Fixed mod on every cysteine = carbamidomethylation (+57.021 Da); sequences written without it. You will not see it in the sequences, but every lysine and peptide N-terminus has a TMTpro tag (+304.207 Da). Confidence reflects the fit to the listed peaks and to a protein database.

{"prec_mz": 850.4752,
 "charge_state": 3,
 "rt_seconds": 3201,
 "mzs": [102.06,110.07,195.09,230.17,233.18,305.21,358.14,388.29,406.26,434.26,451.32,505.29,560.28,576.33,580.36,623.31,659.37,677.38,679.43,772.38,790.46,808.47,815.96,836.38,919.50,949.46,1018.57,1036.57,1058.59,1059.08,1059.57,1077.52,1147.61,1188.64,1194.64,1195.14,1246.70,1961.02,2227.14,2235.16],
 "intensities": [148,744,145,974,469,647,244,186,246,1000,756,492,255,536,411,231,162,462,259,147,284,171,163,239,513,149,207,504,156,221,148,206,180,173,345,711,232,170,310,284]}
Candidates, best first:
  EAATLEVERPLPMEVEK | firm, 99%
Elemental formula: C100[13C]14H191N23[15N]4O35S
Error: -1.2 ppm
Bonds covered: 14 of 16
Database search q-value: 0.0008
Protein match: Hepatoma-derived growth factor (HDGF, P51858)
Location: 181-197
Protein's organism: Homo sapiens
Order taken from the database: P10-L11, P12-M13
Peak labels: {"102.06": "imm(E)", "305.21": "tag ion", "358.14": "PME internal", "406.26": "a1", "434.26": "b1", "451.32": "y1", "505.29": "b2", "576.33": "b3", "580.36": "y2", "659.37": "b4-H2O", "677.38": "b4", "679.43": "y3", "790.46": "b5", "808.47": "y4", "815.96": "y11^2+", "919.50": "b6", "1018.57": "b7", "1036.57": "y6", "1058.59": "y16^2+", "1059.08": "y16^2+ iso1", "1147.61": "b8", "1246.70": "y8"}

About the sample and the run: In terms of species, the sample is from Homo sapiens. Experimental condition: strain: PC3; fraction: 5. Proteolysis was carried out with trypsin. Acquisition details: instrument Q Exactive, fragmentation HCD.